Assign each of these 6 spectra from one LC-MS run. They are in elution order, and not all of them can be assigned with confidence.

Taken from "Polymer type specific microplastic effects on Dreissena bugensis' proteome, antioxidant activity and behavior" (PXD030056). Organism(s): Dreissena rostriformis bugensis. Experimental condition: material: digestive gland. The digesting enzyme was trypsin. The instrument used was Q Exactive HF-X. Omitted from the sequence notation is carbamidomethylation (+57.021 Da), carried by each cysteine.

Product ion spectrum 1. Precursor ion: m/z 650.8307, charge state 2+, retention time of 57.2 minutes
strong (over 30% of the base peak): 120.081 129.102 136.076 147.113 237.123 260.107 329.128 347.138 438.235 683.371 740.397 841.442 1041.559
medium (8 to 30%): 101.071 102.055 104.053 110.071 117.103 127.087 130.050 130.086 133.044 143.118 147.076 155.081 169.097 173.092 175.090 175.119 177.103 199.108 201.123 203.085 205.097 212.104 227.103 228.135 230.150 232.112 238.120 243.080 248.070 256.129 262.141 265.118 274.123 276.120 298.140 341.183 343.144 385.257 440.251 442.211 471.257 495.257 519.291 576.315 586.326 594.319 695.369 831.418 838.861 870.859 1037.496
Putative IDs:
1. VCSITGPPDKVQ: 0.99
Neutral mass: 1299.647 Da
Assigned peaks:
mz,ion
147.076,y1
586.326,y5
683.371,y6
740.397,y7
841.442,y8
1041.559,y10
260.107,b2
347.138,b3
130.050,y1-NH3
228.135,y2-H2O
471.257,y4-H2O
329.128,b3-H2O
442.211,b4-H2O
232.112,a2
238.120,int TGP-H2O
256.129,int TGP
341.183,int PDK
438.235,int PPDK
440.251,int PDKV
101.071,imm. Q
133.044,imm. C(cam)

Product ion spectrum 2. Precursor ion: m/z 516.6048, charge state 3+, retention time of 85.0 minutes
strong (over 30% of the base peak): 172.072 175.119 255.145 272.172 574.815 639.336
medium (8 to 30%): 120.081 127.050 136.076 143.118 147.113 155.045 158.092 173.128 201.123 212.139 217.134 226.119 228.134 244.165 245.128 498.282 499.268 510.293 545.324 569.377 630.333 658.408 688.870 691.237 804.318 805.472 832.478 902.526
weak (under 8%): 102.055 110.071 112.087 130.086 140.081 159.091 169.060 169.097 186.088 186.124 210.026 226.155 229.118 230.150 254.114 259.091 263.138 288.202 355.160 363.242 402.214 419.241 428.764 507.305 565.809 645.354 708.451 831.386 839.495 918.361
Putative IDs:
1. GNVEEYMR[Methyl]PIIGR: 0.65
Neutral mass: 1546.793 Da
Assigned peaks:
mz,ion
175.119,y1
363.242,y6++
428.764,y7++
510.293,y8++
574.815,y9++
639.336,y10++
688.870,y11++
172.072,b2
158.092,y1-NH3
708.451,y6-NH3
839.495,y7-NH3
565.809,y9-H2O++
630.333,y10-H2O++
155.045,b2-NH3
254.114,b3-NH3
102.055,imm. E
112.087,imm. R-NH3
136.076,imm. Y

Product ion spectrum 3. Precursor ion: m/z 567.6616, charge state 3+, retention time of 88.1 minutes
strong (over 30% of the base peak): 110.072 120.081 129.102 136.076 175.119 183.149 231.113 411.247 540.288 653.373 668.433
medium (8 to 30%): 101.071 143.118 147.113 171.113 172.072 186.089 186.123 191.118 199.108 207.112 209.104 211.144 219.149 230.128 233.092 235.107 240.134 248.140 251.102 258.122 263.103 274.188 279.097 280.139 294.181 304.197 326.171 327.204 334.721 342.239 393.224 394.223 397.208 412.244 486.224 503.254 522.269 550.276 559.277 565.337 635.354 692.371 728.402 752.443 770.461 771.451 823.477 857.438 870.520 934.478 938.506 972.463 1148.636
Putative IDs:
1. AHALELGNQVPTKPIL: 0.99
Neutral mass: 1699.963 Da
Assigned peaks:
mz,ion
342.239,y3
668.433,y6
334.721,y6++
209.104,b2
280.139,b3
393.224,b4
522.269,b5
635.354,b6
692.371,b7
934.478,b9
101.071,imm. Q
110.072,imm. H

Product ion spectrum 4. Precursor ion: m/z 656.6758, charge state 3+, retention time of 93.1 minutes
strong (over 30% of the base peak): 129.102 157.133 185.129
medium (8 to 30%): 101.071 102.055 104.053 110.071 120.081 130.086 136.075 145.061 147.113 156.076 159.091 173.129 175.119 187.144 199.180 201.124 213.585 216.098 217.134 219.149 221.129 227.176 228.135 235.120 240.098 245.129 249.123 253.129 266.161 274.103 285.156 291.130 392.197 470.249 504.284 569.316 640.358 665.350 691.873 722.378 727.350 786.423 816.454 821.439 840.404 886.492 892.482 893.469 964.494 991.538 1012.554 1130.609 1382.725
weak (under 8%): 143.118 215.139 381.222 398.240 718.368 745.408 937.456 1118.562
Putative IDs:
1. AISGEQPFFVAVGFHKPH: 0.99
Neutral mass: 1967.006 Da
Assigned peaks:
mz,ion
156.076,y1
253.129,y2
381.222,y3
665.350,y5
722.378,y6
821.439,y7
892.482,y8
991.538,y9
1382.725,y12
691.873,y12++
185.129,b2
235.120,y2-H2O
840.404,y15-NH3++
157.133,a2
228.135,int AVG
274.103,int SGE
392.197,int PFF
470.249,int GFHK
101.071,imm. Q
102.055,imm. E
110.071,imm. H
120.081,imm. F

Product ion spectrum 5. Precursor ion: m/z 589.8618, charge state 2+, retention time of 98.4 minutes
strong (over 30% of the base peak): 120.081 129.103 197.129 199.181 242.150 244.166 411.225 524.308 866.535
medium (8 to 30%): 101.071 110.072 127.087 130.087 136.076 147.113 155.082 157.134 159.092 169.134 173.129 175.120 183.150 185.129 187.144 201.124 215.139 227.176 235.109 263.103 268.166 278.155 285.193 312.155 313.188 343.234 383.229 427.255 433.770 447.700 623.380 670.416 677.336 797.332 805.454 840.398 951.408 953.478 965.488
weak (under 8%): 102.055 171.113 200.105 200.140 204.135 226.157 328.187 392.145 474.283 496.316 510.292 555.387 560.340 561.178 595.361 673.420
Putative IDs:
1. GAIAPVDVIVPK: 0.99
Neutral mass: 1177.709 Da
Assigned peaks:
mz,ion
147.113,y1
244.166,y2
343.234,y3
555.387,y5
670.416,y6
866.535,y8
433.770,y8++
242.150,b3
313.188,b4
129.103,y1-H2O
130.087,y1-NH3
226.157,y2-H2O
101.071,a2
285.193,a4
268.166,int APV
312.155,int PVD
328.187,int DVI
411.225,int PVDV
427.255,int VDVI
524.308,int PVDVI
623.380,int PVDVIV

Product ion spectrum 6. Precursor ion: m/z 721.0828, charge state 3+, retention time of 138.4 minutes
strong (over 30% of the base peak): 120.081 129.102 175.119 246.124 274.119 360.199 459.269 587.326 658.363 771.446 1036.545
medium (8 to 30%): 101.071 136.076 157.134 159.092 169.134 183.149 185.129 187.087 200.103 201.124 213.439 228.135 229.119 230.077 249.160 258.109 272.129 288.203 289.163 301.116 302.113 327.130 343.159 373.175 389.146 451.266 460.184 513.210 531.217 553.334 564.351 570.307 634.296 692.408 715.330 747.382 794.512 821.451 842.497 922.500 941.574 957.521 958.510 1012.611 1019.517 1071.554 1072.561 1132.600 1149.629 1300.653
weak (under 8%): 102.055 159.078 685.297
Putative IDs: unidentified
Neutral mass: 2160.227 Da